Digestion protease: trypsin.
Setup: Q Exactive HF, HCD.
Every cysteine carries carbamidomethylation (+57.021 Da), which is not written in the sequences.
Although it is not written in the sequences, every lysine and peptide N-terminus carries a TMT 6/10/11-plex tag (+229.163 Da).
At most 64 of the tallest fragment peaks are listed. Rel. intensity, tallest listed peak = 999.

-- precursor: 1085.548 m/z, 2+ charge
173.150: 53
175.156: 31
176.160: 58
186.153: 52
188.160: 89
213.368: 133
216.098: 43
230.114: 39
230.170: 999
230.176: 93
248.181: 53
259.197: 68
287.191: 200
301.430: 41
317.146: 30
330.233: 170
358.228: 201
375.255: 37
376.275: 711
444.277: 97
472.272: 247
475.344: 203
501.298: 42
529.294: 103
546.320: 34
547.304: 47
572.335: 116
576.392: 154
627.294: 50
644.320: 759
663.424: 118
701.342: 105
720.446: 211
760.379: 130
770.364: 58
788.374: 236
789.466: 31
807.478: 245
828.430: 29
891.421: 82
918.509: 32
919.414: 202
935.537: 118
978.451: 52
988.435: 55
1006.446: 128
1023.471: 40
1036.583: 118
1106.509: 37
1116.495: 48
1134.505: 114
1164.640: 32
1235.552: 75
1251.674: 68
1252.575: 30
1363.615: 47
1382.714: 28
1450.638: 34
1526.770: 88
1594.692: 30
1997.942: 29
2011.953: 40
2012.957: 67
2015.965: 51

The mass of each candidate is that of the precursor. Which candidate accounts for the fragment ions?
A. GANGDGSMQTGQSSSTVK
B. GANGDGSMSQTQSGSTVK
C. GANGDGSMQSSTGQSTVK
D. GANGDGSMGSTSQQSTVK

B, peptide GANGDGSMSQTQSGSTVK. Matched b and y ions stand at 16 for A, 26 for B, 18 for C and 16 for D.

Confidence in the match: 0.99
Annotation: 376.275 [y1], 475.344 [y2], 576.392 [y3], 663.424 [y4], 720.446 [y5], 807.478 [y6], 935.537 [y7], 1036.583 [y8], 1164.640 [y9], 1251.674 [y10], 1382.714 [y11], 1526.770 [y13], 287.191 [b1], 358.228 [b2], 472.272 [b3], 529.294 [b4], 644.320 [b5], 701.342 [b6], 788.374 [b7], 919.414 [b8], 1006.446 [b9], 1134.505 [b10], 1235.552 [b11], 1363.615 [b12], 1450.638 [b13], 1594.692 [b15], 789.466 [y6-H2O], 918.509 [y7-NH3], 627.294 [b5-NH3], 770.364 [b7-H2O], 988.435 [b9-H2O], 1116.495 [b10-H2O], 259.197 [a1], 330.233 [a2], 444.277 [a3], 501.298 [a4], 760.379 [a7], 891.421 [a8], 978.451 [a9], 1106.509 [a10], 216.098 [int. SQ], 230.114 [int. QT], 317.146 [int. SQT], 230.170 [cleaved tag]